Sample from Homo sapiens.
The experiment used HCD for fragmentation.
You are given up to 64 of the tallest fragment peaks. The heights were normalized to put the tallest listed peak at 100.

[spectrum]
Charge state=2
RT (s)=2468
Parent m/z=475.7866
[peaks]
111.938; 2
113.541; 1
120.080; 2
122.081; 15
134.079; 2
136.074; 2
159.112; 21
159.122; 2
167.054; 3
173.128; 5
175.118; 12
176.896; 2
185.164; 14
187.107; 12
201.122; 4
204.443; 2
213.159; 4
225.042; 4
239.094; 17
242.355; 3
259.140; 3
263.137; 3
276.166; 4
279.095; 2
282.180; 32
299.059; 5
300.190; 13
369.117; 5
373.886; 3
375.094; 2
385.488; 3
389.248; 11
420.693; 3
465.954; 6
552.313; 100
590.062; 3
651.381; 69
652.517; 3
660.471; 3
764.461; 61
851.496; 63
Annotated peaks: imm(Y) 136.074 | a2 159.112 | internal-SL-CO 173.128 | y1 175.118 | internal-LV-CO 185.164 | b2 187.107 | internal-SL 201.122 | internal-LV 213.159 | y2-NH3 259.140 | internal-VY 263.137 | y2 276.166 | b3-H2O 282.180 | b3 300.190 | y3 389.248 | y4 552.313 | y5 651.381 | y6 764.461 | y7 851.496
Proposed sequence: VSLVYLTR - 0.99
Modified residues: none
Monoisotopic mass: 949.5597 Da
Error: -1.1 ppm
Matched intensity: 82%
Protein match: Transcription factor E2F6 (E2F6, O75461)
Protein positions: 66-73
Organism: Homo sapiens
Residues whose order the peaks leave open: none